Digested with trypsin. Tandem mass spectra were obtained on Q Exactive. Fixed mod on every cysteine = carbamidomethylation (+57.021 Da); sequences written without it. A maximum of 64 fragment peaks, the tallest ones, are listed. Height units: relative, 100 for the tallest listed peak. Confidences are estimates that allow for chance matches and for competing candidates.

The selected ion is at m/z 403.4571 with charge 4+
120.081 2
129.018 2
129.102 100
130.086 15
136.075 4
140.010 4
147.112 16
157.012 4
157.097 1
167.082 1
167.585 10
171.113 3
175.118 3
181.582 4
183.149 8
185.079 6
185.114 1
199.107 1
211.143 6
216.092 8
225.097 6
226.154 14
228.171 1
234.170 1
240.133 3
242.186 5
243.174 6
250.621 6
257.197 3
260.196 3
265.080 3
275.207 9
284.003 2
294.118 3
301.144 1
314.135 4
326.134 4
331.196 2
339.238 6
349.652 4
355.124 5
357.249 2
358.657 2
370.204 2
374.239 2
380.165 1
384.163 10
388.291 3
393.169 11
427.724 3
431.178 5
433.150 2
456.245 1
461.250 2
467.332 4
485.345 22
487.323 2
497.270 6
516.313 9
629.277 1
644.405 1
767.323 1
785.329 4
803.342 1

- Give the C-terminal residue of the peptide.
  Lysine, written K.

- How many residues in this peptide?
  A total of 14 residues.

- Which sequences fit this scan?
  HSHS[+79.9663]PTSSPKPLKK (0.95)

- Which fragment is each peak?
  y_1-H2O at 129.102; y_1-NH3 at 130.086; y_1 at 147.112; b_3(2+) at 181.582; b_4-H3PO4(2+) at 216.092; b_2 at 225.097; y_4(2+) at 243.174; y_2-H2O at 257.197; b_4(2+) at 265.080; y_2 at 275.207; int. KPL at 339.238; b_6-H2O(2+) at 355.124; b_7-H3PO4(2+) at 358.657; y_3 at 388.291; b_4-H3PO4 at 431.178; y_4-H2O at 467.332; y_4 at 485.345; b_6-H3PO4 at 629.277; b_8-H3PO4 at 803.342

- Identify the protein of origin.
  Junctophilin (JPH1, A0A5F8AK43, Macaca mulatta), residues 472 to 485; number of other genes with the same peptide: 1.

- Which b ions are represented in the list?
  b2, b3 and b4.

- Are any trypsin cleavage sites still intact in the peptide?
  Number missed: 1, directly after K13.